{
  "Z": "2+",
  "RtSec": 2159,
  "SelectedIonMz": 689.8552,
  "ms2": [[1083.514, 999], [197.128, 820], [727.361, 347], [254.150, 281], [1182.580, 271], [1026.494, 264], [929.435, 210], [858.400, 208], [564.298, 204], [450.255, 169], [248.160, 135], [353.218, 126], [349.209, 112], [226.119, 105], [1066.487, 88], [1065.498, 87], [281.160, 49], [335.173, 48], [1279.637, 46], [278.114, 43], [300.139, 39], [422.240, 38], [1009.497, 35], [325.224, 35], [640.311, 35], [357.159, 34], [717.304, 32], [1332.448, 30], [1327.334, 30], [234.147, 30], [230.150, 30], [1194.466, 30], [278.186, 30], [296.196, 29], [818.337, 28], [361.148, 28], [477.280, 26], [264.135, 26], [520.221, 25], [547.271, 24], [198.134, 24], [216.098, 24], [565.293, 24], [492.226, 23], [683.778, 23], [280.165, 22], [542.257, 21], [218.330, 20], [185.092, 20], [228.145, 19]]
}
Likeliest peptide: VPVGPAMYNTTTK (likely)
Annotation: y2 = 248.160; y3 = 349.209; y4 = 450.255; y5 = 564.298; y6 = 727.361; y7 = 858.400; y8 = 929.435; y9 = 1026.494; y10 = 1083.514; y10²⁺ = 542.257; y11 = 1182.580; y12 = 1279.637; b2 = 197.128; b3 = 296.196; b4 = 353.218; y2-H2O = 230.150; y5-NH3 = 547.271; y10-H2O = 1065.498; y10-NH3 = 1066.487; b3-H2O = 278.186; a4 = 325.224; int. NT = 216.098; int. GPA = 226.119; int. PVG = 254.150; int. YN = 278.114; int. PAM = 300.139; int. GPAM = 357.159; int. PVGPA = 422.240; b2 isotope = 198.134

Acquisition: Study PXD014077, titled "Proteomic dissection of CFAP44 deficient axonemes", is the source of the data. Sample from Leishmania mexicana MHOM/GT/2001/U1103. Experimental condition: strain: MHOM/GT/2001/U1103 Cas9 T7; material: flagellar skeletons (axonemes) of promastigotes; genotype: parental (Cas9 T7); extract: detergent- and salt-insoluble flagellar skeleton fraction. Protease for the digest: trypsin. Instrument used: Q Exactive. Fragmentation used: HCD.